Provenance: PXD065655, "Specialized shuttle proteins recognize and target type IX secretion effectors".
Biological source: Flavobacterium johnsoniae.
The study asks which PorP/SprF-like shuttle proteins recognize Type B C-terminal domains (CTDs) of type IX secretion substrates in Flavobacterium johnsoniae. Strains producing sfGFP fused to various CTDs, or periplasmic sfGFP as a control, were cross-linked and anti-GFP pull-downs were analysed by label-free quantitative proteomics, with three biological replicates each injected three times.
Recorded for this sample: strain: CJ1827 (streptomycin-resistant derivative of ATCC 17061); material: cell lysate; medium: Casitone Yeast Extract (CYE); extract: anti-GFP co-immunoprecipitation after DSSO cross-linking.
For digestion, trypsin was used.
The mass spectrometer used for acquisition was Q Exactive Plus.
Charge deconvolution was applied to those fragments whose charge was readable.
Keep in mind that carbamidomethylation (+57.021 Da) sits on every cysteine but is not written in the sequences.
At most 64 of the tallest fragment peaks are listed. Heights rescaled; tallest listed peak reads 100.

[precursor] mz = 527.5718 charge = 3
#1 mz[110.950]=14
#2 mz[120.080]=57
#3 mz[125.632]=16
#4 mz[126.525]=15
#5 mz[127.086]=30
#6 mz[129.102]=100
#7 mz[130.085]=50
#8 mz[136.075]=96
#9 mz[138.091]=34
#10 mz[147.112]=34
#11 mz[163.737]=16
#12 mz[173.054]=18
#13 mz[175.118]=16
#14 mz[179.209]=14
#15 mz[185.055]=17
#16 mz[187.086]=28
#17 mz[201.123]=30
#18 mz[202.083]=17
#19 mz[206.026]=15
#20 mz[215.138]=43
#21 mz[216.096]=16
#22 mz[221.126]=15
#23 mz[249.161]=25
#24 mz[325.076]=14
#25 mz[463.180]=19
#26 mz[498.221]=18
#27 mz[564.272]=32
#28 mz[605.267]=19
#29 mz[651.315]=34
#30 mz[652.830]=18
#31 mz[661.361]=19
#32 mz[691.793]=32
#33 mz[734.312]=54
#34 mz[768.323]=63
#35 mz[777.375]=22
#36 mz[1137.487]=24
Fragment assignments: 129.102 -> y1-H2O, 120.080 -> immonium F, 734.312 -> y13(2+), 130.085 -> y1-NH3, 651.315 -> y6, 147.112 -> y1, 201.123 -> b2, 1137.487 -> y10
Possible identities:
1) ISNEFDSHCSSLGK (90%)
Mods: only the fixed ones
Calculated mass: 1579.6937 Da
Mass error: -0.1 ppm
Bonds covered: 5 of 13
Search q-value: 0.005
Protein match: Hypothetical lipoprotein (Fjoh_1704, A5FJ89)
Neutral mass: 1579.694 Da